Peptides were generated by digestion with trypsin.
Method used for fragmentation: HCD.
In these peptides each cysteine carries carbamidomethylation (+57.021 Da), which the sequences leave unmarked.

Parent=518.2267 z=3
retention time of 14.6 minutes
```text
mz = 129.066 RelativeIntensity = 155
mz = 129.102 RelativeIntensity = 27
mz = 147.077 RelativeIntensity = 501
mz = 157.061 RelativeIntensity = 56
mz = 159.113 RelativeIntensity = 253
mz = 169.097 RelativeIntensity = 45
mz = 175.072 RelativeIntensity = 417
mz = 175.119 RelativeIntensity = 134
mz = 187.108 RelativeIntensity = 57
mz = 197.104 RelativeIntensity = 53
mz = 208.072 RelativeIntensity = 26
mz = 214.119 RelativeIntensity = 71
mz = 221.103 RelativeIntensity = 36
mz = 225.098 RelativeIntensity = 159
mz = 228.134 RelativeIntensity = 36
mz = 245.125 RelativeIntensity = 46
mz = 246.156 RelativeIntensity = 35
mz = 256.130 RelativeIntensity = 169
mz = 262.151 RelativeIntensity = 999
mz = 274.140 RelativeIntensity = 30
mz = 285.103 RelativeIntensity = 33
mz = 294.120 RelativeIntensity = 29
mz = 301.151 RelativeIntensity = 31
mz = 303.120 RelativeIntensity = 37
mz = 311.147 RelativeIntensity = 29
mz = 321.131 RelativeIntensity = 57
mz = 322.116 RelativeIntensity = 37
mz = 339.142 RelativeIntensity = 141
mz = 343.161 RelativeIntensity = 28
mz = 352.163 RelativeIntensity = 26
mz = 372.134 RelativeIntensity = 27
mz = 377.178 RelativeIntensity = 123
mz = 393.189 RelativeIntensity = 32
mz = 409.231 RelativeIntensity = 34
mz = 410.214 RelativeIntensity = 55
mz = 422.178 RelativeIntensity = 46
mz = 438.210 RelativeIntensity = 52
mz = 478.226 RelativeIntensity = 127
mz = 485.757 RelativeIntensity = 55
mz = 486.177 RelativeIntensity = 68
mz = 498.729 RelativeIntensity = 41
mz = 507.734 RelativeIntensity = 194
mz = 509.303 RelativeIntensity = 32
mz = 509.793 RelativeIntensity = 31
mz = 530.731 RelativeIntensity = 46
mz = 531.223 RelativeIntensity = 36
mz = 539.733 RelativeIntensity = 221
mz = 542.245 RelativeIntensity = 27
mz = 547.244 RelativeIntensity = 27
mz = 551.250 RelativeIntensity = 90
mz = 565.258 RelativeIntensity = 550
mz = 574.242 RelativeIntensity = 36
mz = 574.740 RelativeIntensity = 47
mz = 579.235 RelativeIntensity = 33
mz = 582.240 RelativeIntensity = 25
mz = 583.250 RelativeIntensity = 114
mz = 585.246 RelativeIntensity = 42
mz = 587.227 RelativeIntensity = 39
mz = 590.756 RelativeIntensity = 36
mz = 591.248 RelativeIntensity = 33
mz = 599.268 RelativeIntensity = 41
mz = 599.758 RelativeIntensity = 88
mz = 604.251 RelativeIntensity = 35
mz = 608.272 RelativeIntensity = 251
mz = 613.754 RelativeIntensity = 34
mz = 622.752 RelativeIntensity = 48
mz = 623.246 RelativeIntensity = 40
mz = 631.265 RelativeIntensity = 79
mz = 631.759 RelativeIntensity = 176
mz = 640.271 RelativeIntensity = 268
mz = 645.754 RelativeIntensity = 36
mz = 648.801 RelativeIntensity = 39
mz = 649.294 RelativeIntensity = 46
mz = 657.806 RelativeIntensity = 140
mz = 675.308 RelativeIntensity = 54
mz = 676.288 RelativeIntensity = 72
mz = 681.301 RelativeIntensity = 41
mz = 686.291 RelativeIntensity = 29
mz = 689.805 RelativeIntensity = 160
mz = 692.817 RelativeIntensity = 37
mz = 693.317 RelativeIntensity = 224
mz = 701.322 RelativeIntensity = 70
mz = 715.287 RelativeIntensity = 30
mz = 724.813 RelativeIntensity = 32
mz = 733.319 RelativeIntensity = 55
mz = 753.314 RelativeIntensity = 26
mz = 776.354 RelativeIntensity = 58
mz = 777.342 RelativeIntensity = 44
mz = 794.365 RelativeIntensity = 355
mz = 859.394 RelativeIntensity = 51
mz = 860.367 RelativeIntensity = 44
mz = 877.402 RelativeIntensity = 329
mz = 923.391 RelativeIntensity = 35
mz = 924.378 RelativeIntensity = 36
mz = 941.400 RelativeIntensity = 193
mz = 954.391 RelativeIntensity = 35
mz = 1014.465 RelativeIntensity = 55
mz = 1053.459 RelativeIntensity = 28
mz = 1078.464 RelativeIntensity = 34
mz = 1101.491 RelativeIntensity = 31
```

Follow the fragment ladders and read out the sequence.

For precursor m/z 518.2267 and charge 3+: neutral mass 1551.658 Da.

We read the y series from the C-terminus, starting from water plus a proton (19.018):
y1 175.119: +156.101 = R
y2 262.151: +87.032 = S
y3 377.178: +115.027 = D
y4 478.226: +101.048 = T
y5 565.258: +87.032 = S
y6 693.317: +128.059 = Q
y7 794.365: +101.048 = T
y8 941.400: +147.035 = M(+15.99)
y9 1078.464: +137.064 = H
Gap from the last y ion to MH+: 474.20 = an unresolved gap

We read the b series from the N-terminus, starting from a proton (1.007):
b2 175.072: +174.065 = a mass that would fit S + S
b3 274.140: +99.068 = V

Given the precursor mass, the b ion at 274.140 and the y ion at 1078.464 break bonds that are 201.07 apart: a gap that could be N + S

From these steps alone: [gap 174.065]V[gap 201.07]HM(+15.99)TQSTDSR.

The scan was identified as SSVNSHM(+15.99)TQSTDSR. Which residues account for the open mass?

174.065 = SS (calculated 174.064)
201.07 = NS (calculated 201.075)
The whole peptide comes to 1551.658 Da, against 1551.658 measured.

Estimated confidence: 99%
What each peak is: 147.077 = a2 | 157.061 = b2-H2O | 159.113 = internal SV-CO | 169.097 = internal SV-H2O | 175.072 = b2 | 175.119 = y1 | 187.108 = internal SV | 197.104 = internal SH-CO | 214.119 = internal VN | 225.098 = internal SH | 245.125 = y2-NH3 | 256.130 = b3-H2O | 262.151 = y2 | 274.140 = b3 | 285.103 = internal HM(+15.99) | 301.151 = internal SVN | 321.131 = internal NSH-H2O | 339.142 = internal NSH | 372.134 = internal SHM(+15.99) | 377.178 = y3 | 438.210 = internal VNSH | 478.226 = y4 | 486.177 = internal NSHM(+15.99) | 507.734 = y9-CH4SO^2 | 530.731 = y9-H2O^2 | 531.223 = y9-NH3^2 | 539.733 = y9^2 | 547.244 = y5-H2O | 551.250 = y10-CH4SO^2 | 565.258 = y5 | 574.242 = y10-H2O^2 | 574.740 = y10-NH3^2 | 583.250 = y10^2 | 608.272 = y11-CH4SO^2 | 631.265 = y11-H2O^2 | 631.759 = y11-NH3^2 | 640.271 = y11^2 | 657.806 = y12-CH4SO^2 | 675.308 = y6-H2O | 676.288 = y6-NH3 | 689.805 = y12^2 | 693.317 = y6 | 701.322 = y13-CH4SO^2 | 724.813 = y13-NH3^2 | 733.319 = y13^2 | 776.354 = y7-H2O | 777.342 = y7-NH3 | 794.365 = y7 | 877.402 = y8-CH4SO | 923.391 = y8-H2O | 924.378 = y8-NH3 | 941.400 = y8 | 1014.465 = y9-CH4SO | 1078.464 = y9 | 1101.491 = y10-CH4SO